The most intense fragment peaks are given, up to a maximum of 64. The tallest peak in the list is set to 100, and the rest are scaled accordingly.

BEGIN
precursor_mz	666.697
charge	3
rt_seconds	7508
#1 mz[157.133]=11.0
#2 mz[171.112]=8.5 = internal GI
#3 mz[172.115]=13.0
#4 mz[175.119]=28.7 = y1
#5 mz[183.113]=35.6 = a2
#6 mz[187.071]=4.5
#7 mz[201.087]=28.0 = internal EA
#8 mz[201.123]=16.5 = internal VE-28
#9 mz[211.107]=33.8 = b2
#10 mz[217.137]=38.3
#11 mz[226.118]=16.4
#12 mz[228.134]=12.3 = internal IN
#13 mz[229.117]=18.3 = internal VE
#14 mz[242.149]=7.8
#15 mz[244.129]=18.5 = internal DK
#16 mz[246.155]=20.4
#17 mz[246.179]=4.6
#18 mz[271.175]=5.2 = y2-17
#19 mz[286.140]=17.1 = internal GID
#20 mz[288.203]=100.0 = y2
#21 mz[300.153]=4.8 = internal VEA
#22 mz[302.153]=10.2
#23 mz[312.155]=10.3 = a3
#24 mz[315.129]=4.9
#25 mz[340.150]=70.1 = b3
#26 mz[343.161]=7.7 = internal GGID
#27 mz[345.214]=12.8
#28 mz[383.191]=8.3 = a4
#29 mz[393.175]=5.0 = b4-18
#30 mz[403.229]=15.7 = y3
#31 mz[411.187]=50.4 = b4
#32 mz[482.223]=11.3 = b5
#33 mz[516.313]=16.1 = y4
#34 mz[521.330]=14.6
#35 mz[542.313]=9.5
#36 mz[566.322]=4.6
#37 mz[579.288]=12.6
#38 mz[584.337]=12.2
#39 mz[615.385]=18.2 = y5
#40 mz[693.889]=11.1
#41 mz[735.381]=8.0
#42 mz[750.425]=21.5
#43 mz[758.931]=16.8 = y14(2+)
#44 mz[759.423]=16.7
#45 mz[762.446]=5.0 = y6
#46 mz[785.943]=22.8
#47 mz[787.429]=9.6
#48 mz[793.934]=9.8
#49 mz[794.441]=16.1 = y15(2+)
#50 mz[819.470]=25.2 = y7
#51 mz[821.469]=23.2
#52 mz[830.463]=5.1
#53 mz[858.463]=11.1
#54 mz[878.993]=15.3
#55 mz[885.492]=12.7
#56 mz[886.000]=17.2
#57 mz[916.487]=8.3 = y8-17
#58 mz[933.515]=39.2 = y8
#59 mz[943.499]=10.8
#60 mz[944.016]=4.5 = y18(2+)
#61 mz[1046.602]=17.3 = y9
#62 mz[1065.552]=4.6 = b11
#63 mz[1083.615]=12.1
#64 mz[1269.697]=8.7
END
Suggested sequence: [-17.0265]-QVEAAGGIDKINGFVLDLR
Confidence: 0.90
Modifications: cyclisation to pyroglutamate on the N-terminus | Monoisotopic mass: 1997.0582 Da | Backbone bonds with an ion: 14 of 18 | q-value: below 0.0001 | Protein: Carboxyl-terminal protease family protein (SPO3812, Q5LLV9) | Organism: Ruegeria pomeroyi | Observed mass: 1997.069 Da

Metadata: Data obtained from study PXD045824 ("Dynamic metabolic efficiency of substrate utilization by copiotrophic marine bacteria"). Species in the dataset: Alteromonas macleodii and Ruegeria pomeroyi DSS-3. Recorded for this sample: strain: DSS-3; material: cells; medium: acetate. Enzymatic digestion was performed using trypsin. Instrument for these spectra: Orbitrap Fusion.